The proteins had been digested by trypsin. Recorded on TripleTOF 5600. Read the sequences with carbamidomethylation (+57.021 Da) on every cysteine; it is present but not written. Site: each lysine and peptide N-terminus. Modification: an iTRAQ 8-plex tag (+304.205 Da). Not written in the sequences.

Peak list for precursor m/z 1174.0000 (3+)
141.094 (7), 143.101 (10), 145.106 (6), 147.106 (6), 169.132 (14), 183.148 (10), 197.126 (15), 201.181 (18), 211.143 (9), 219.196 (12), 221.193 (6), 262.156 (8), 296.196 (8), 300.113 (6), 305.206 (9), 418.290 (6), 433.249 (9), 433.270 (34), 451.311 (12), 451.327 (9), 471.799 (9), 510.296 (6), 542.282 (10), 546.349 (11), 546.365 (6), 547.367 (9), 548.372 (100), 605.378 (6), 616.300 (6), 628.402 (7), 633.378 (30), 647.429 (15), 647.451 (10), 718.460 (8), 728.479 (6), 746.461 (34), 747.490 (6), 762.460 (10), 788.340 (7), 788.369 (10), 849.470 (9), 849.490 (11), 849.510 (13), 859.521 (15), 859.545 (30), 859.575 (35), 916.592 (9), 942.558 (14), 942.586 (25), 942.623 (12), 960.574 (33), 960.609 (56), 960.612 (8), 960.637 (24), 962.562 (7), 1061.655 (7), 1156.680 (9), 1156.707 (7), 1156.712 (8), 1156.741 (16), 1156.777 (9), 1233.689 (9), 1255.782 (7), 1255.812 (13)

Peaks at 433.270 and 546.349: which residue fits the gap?
It works out to 113.079, which fits leucine or isoleucine (L/I) (residue mass 113.084).

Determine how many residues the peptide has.
The peptide is 28 residues long.

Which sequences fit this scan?
QISLLTPVVVDTTPLGSNFGDVISDVPK (prob. 0.99)

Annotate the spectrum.
169.13 -> int. PV-CO; 183.15 -> int. PL-CO; 197.13 -> int. PV; 211.14 -> int. PL; 296.20 -> int. PVV; 433.27 -> b_1; 451.31 -> y_1; 546.35 -> b_2; 548.37 -> y_2; 605.38 -> a_3; 616.30 -> int. PLGSNF; 633.38 -> b_3; 647.43 -> y_3; 746.46 -> b_4; 762.46 -> y_4; 849.49 -> y_5; 859.55 -> b_5; 942.59 -> b_6-H2O; 960.61 -> b_6; 962.56 -> y_6; 1061.66 -> y_7; 1156.71 -> b_8; 1233.69 -> y_9; 1255.78 -> b_9

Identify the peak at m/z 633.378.
The signal at m/z 633.378 is annotated b_3: the first 3 residues (QIS), charge 1+.

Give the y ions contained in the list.
y1, y2, y3, y4, y5, y6, y7 and y9.

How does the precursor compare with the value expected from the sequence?
Against the calculated m/z of 1173.9972, the error is +2.4 ppm.